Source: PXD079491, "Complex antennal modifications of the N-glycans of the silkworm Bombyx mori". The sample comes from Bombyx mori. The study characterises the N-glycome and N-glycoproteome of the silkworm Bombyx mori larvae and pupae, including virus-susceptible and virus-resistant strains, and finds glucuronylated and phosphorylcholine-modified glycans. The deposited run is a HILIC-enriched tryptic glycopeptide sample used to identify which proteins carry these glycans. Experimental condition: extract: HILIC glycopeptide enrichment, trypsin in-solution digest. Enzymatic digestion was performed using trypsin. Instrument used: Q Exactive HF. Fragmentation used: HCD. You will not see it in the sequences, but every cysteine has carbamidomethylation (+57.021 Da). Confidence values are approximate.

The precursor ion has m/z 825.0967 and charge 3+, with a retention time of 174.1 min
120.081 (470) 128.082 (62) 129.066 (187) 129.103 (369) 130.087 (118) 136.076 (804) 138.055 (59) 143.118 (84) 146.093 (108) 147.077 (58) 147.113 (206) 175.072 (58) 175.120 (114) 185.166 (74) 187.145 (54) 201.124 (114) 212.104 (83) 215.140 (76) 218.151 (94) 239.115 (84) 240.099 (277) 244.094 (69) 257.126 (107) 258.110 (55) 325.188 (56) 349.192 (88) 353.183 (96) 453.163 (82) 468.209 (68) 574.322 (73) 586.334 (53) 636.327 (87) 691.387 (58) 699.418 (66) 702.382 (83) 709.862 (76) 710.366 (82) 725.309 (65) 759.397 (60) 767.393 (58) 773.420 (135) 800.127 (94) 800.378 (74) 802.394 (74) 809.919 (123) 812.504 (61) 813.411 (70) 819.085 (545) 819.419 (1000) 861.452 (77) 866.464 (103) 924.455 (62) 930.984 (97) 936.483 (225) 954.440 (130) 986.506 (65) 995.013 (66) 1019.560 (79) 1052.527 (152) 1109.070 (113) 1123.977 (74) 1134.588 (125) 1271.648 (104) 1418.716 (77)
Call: QQLDQELTVFHDSIQTLQMAK
How sure: 99%
Mods: none | Chemical formula: C107H173N29O36S | Share of listed intensity explained: 63% | Bond coverage: 15 of 20 | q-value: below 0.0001 | From protein: Prefoldin subunit 5 (A0A8R2G9Y0) | Residues: 25-45 | Taxon: Bombyx mori | Observed mass: 2472.268 Da | Stretches of unproven order: S13-Q15, T16-Q18
What each peak is: imm. F at 120.08; y1-18 at 129.10; y1-17 at 130.09; y1 at 147.11; int. LT-28 at 187.15; y2-17 at 201.12; int. LT at 215.14; y2 at 218.15; b2-18 at 239.12; b2-17 at 240.10; int. DQ at 244.09; b2 at 257.13; int. QE at 258.11; y3 at 349.19; b3-17 at 353.18; b4-17 at 468.21; y11(2+) at 636.33; y6 at 691.39; y12(2+) at 709.86; y12(2+) 13C at 710.37; b6-17 at 725.31; y13(2+) at 759.40; y14(2+) at 809.92; precursor-18(3+) at 819.09; precursor-17(3+) at 819.42; y15(2+) at 866.46; y16(2+) at 930.98; y17-17(2+) at 986.51; y17(2+) at 995.01; y9 at 1019.56; y18(2+) at 1052.53; y19(2+) at 1109.07; y10 at 1134.59; y11 at 1271.65; y12 at 1418.72